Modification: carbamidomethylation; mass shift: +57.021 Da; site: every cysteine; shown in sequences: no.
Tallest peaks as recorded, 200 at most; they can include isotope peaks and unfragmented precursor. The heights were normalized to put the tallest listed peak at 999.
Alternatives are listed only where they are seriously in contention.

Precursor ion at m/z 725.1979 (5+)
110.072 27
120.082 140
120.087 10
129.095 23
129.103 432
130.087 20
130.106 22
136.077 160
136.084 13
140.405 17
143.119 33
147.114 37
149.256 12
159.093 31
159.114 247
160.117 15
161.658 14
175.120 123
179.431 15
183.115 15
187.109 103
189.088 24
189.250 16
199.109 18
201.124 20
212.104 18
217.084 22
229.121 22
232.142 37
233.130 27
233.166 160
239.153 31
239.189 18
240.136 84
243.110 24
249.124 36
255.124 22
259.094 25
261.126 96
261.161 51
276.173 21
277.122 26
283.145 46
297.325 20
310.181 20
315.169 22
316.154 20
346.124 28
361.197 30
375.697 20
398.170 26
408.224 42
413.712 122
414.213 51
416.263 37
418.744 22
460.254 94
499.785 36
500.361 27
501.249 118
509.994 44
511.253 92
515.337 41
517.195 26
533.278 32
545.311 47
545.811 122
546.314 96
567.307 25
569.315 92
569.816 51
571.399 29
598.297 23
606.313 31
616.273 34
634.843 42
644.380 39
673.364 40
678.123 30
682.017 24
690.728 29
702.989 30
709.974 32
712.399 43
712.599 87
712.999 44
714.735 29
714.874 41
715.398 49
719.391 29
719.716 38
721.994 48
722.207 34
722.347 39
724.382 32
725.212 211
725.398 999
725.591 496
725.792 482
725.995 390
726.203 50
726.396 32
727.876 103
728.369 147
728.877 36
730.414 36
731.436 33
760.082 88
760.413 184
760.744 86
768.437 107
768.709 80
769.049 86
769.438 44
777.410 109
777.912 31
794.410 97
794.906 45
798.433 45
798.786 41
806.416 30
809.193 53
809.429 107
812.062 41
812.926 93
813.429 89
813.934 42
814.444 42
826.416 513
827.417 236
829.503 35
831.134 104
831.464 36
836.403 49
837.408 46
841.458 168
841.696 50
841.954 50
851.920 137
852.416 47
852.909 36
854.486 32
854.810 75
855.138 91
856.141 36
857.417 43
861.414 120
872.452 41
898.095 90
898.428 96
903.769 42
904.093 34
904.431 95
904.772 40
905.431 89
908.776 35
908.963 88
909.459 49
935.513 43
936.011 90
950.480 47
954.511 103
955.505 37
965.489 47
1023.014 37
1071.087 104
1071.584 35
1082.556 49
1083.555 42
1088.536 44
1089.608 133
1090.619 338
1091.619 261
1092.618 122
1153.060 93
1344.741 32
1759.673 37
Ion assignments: y1 (175.120); y3 (501.249); y4 (616.273); y6 (826.416); y6^2 (413.712); y7 (954.511); y8 (1082.556); y10^2 (634.843); y12^2 (727.876); y13^2 (777.410); y14^2 (812.926); y19^2 (1071.087); y20^3 (760.082); y23^3 (854.486); b2 (261.161); b11 (1344.741); b14^3 (567.307); b16^2 (935.513); y8-NH3^2 (533.278); b13-NH3^2 (806.416); b14-H2O^2 (841.458); a2 (233.166); p-CH4SO^5 (712.399); int(SVQ) (315.169); int(ESV) (316.154); immonium H (110.072); immonium F (120.082); immonium Y (136.077); y6^2+i (414.213); p-CH4SO^5+i (712.599); y20^3+i (760.413); y20^3+2i (760.744); y13^2+i (777.912); y14^2+i (813.429); y14^2+2i (813.934); y6+i (827.417); b14-H2O^2+i (841.954); b16^2+i (936.011); y19^2+i (1071.584); y8+i (1083.555)
Best match: LFKKYSFM(ox)AVIHFAGLKAVGESVQKPLDYYR (probable, 90%)
PTMs: oxidation on M8; Monoisotopic mass: 3620.9218 Da; Protein match: UDP-glucose 4-epimerase (GALE, Q14376); Protein's organism: Homo sapiens

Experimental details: Sample source (organism): Homo sapiens. Enzyme: trypsin. Fragmentation technique: HCD.